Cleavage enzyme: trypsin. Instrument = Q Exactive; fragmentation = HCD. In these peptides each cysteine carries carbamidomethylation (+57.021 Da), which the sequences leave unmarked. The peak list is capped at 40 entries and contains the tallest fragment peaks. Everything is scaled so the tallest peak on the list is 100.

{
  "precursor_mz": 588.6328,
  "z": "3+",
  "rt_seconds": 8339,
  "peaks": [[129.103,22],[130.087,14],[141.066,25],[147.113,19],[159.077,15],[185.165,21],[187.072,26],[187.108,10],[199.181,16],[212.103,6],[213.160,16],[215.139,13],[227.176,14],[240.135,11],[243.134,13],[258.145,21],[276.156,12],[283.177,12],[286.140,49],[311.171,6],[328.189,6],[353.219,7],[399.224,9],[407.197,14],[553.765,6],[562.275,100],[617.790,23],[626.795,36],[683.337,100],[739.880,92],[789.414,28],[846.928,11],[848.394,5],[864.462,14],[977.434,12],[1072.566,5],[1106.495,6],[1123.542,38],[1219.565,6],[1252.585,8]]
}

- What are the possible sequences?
  1) ADVLLEPFRCGVMEK, 99%

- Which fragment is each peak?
  129.103 (y1-H2O) | 130.087 (y1-NH3) | 147.113 (y1) | 159.077 (a2) | 185.165 (internal-VL-CO) | 187.072 (b2) | 199.181 (internal-LL-CO) | 213.160 (internal-VL) | 215.139 (internal-LE-CO) | 227.176 (internal-LL) | 243.134 (internal-LE) | 258.145 (a3) | 276.156 (y2) | 286.140 (b3) | 328.189 (internal-DVL) | 399.224 (b4) | 407.197 (y3) | 553.765 (y9-NH3²⁺) | 562.275 (y9²⁺) | 617.790 (y10-H2O²⁺) | 626.795 (y10²⁺) | 683.337 (y11²⁺) | 739.880 (y12²⁺) | 789.414 (y13²⁺) | 846.928 (y14²⁺) | 1123.542 (y9) | 1252.585 (y10)

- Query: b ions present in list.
  b2, b3 and b4.

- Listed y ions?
  y1, y2, y3, y9, y10, y11, y12, y13 and y14.

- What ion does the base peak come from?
  Ion: y9²⁺. m/z: 562.275. Corresponds to the last 9 residues (PFRCGVMEK), charge 2+.

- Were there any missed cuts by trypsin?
  1 missed, following R9.